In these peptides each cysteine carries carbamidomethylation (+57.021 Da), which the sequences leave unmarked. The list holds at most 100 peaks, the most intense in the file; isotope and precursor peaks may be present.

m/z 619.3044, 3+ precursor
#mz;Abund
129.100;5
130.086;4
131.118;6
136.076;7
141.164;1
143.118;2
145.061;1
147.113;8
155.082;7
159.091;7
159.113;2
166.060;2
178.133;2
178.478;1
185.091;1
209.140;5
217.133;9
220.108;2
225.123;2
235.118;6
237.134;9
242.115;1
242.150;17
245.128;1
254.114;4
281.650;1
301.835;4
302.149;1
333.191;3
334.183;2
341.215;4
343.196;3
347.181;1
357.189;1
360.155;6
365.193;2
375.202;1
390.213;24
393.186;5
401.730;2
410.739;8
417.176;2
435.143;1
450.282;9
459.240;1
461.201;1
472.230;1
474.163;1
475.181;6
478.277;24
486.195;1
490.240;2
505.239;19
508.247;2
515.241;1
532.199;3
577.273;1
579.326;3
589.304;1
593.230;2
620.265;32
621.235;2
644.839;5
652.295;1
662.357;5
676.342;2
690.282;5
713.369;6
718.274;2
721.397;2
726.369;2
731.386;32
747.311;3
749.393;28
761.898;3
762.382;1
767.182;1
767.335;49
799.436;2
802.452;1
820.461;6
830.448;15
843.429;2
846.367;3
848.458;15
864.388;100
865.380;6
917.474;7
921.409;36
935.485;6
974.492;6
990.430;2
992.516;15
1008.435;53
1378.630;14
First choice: LQVHPSSVSGPFDDGWK [99%]
Chemical formula: C84H122N22O26 | Calculated monoisotopic mass: 1854.8901 Da | From protein: Nucleoporin NUP120 (SMACR_04276, A0A8S8ZYE1) | Residues the ladder does not order: L1-Q2, P5-S6, F12-D13
Fragment matches:
* 147.113 = y1 +K
* 333.191 = y2 +W
* 390.213 = y3 +G
* 505.239 = y4 +D
* 767.335 = y6 +FD
* 864.388 = y7 +P
* 921.409 = y8 +G
* 461.201 = y8^2
* 1008.435 = y9 +S
* 1378.630 = y13
* 242.150 = b2 +LQ
* 341.215 = b3 +V
* 478.277 = b4 +H
* 662.357 = b6 +PS
* 749.393 = b7 +S
* 375.202 = b7^2
* 848.458 = b8 +V
* 935.485 = b9 +S
* 992.516 = b10 +G
* 676.342 = b13^2 +PFD
* 130.086 = y1-NH3
* 846.367 = y7-H2O
* 990.430 = y9-H2O
* 225.123 = b2-NH3
* 731.386 = b7-H2O
* 830.448 = b8-H2O
* 917.474 = b9-H2O
* 459.240 = b9-H2O^2
* 974.492 = b10-H2O
* 450.282 = a4
* 721.397 = a7
* 820.461 = a8
* 145.061 = SG internal
* 155.082 = GP internal
* 185.091 = PS internal
* 209.140 = VH-CO internal
* 217.133 = PF-CO internal
* 235.118 = HP internal
* 237.134 = VH internal
* 242.115 = SGP internal
* 245.128 = PF internal
* 302.149 = GPF internal
* 360.155 = PFD internal
* 365.193 = QVH internal
* 417.176 = GPFD internal
* 474.163 = DDGW internal
* 475.181 = PFDD internal
* 515.241 = PSSVSG internal
* 532.199 = PFDDG internal
* 159.091 = Imm-W

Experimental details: The sample is from Sordaria macrospora. Conditions of this sample: strain: R19027 (wild type); genotype: wild type; genome: PRJNA391581; material: mycelium; time: 7 days; medium: BMM liquid medium; method: trypsin digestion, pH 8. Proteolysis: trypsin.